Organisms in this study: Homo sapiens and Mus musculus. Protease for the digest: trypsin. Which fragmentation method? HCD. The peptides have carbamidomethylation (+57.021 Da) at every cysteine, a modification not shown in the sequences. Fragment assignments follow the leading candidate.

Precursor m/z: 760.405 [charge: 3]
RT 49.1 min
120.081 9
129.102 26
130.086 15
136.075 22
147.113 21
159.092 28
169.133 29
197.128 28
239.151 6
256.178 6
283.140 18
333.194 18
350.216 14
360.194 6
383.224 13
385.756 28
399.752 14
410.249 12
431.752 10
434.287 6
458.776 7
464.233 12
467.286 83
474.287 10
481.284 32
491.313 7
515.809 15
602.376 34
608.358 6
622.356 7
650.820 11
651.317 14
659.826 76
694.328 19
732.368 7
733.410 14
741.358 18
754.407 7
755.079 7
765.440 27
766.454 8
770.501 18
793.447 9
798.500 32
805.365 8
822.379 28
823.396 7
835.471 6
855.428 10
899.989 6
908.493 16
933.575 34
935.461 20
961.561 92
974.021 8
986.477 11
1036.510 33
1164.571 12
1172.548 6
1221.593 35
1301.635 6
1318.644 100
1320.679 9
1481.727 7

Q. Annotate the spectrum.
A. y(1) (147.113); y(2) (333.194); y(3) (464.233); y(5) (694.328); y(6) (822.379); y(7) (935.461); y(8) (1036.510); y(9) (1164.571); y(10) (1221.593); y(11) (1318.644); y(11) 2+ (659.826); y(12) 2+ (741.358); b(2) (256.178); b(4) (474.287); b(5) (602.376); b(6) 2+ (350.216); b(7) (798.500); b(7) 2+ (399.752); b(8) (961.561); b(8) 2+ (481.284); b(11) 2+ (622.356); b(14) 2+ (793.447); b(16) 2+ (908.493); b(17) 2+ (974.021); y(1)-H2O (129.102); y(1)-NH3 (130.086); y(6)-NH3 (805.365); y(11)-H2O 2+ (650.820); y(11)-NH3 2+ (651.317); b(2)-NH3 (239.151); b(16)-NH3 2+ (899.989); a(7) (770.501); precursor-H2O 3+ (754.407); int. PV-CO (169.133); int. PV (197.128); int. PGQ (283.140); int. PVY (360.194); immonium F (120.081); immonium Y (136.075); immonium W (159.092)

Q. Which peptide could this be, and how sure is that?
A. VRFAKPVYPGQTLQTEMWK 0.99

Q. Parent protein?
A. Peroxisomal multifunctional enzyme type 2 (Hsd17b4, P51660, Mus musculus), residues 560 to 578.

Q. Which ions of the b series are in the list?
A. b2, b4, b5, b6, b7, b8, b11, b14, b16 and b17.